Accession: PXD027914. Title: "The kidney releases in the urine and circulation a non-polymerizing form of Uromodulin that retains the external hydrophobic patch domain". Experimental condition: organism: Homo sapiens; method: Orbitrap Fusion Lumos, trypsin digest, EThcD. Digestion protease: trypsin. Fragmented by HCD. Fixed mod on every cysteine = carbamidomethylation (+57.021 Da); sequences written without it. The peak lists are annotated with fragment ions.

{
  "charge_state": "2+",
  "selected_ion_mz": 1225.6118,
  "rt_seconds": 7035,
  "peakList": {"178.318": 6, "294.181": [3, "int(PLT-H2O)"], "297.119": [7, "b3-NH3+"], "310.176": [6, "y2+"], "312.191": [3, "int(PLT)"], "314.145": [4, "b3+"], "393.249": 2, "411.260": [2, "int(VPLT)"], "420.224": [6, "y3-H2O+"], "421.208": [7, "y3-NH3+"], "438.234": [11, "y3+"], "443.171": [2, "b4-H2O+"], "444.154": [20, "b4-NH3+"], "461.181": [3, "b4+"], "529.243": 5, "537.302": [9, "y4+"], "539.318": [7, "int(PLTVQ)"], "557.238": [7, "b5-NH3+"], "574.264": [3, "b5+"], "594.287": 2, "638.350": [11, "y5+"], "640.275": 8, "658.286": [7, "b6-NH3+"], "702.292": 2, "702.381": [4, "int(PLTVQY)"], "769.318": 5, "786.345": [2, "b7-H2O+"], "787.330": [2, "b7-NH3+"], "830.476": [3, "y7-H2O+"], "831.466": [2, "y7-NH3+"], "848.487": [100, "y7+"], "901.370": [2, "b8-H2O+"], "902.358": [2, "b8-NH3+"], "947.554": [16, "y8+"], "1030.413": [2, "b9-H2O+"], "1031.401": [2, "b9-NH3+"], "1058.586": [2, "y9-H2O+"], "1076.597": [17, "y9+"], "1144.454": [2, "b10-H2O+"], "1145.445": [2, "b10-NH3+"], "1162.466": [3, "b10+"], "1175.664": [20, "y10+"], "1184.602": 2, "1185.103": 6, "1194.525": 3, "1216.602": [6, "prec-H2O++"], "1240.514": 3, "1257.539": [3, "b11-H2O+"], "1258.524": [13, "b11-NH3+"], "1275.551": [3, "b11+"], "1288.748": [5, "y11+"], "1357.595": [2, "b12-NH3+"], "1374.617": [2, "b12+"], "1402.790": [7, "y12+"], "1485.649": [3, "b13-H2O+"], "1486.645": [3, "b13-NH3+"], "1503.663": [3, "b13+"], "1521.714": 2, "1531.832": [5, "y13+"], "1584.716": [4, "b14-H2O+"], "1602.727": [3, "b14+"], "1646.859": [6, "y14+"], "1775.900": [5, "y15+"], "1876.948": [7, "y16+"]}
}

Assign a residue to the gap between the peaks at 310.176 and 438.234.
They sit 128.058 apart, and that matches glutamine (Q) (residue mass 128.059).

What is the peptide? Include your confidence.
1. QGQM[Oxidation]LTEDENIVEVPLTVQYK (99%)

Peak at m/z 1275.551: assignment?
It is b11+ at m/z 1275.551: the first 11 residues (QGQMLTEDENI), charge 1+.